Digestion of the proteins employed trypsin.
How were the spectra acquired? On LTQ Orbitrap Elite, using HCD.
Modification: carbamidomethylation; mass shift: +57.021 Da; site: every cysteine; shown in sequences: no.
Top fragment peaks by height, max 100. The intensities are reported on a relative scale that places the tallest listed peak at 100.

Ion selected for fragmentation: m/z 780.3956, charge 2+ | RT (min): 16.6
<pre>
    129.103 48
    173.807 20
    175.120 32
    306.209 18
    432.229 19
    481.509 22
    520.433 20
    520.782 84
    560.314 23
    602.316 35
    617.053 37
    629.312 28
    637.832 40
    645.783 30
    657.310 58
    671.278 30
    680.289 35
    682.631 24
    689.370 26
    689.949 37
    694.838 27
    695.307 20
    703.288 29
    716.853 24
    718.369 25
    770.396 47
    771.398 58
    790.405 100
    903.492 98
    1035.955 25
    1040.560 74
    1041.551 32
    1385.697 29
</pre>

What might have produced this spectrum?
1) LGDAYHITEKQER 0.99

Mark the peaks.
175.120 → y1
432.229 → y3
520.782 → y8++
560.314 → y4
602.316 → y9++
629.312 → y10-NH3++
637.832 → y10++
657.310 → b6
689.370 → y5
770.396 → b7
771.398 → parent-H2O++
790.405 → y6
903.492 → y7
1040.560 → y8
1385.697 → b12

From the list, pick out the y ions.
y1, y3, y4, y5, y6, y7, y8, y9 and y10.

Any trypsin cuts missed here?
n = 1; after K10.

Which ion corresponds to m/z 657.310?
mz=657.310; ion=b6; description=the first 6 residues (LGDAYH), charge 1+

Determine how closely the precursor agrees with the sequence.
The theoretical m/z is 780.3943, which gives an error of +1.7 ppm.